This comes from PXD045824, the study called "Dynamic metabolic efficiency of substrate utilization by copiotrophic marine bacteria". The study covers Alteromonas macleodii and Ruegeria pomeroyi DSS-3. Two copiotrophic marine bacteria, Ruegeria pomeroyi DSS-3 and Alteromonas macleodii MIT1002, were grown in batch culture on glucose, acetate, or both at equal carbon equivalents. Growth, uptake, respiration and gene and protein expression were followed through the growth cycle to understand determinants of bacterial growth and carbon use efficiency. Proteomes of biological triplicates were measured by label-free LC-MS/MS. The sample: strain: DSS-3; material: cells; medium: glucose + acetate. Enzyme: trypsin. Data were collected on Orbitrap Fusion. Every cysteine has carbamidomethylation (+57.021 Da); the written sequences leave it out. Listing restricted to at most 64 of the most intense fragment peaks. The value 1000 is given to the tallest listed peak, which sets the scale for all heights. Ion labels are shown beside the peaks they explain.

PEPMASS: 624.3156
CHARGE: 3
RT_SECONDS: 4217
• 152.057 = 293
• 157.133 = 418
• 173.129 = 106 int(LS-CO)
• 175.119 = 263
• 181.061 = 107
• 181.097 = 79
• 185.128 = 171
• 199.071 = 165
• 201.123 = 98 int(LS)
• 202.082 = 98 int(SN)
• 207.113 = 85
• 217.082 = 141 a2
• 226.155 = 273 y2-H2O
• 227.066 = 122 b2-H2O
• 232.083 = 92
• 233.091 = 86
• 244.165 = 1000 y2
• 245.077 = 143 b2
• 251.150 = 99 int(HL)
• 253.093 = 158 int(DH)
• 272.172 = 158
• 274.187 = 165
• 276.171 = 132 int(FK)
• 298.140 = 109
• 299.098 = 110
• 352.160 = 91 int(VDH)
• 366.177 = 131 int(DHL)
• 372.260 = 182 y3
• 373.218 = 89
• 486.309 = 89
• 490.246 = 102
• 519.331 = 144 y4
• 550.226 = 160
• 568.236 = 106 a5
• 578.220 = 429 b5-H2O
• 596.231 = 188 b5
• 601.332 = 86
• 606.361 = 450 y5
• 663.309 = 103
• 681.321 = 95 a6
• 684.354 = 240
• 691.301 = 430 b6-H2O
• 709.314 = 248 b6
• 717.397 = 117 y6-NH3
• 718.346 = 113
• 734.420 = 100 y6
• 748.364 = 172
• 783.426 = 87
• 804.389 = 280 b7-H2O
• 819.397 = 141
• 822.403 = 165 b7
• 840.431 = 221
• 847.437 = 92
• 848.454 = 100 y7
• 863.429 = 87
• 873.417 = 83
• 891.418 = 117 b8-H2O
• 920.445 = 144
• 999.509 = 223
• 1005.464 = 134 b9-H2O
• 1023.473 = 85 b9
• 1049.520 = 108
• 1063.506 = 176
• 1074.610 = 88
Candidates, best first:
#1 EDVDHLLSNNQSFKPK [99%]
Chemical formula: C81H127N23O28
Theoretical neutral mass: 1869.9221 Da
Protein: BNR/Asp-box repeat domain protein (SPO2210, Q5LRB9)
Location: 437-452
Protein's organism: Ruegeria pomeroyi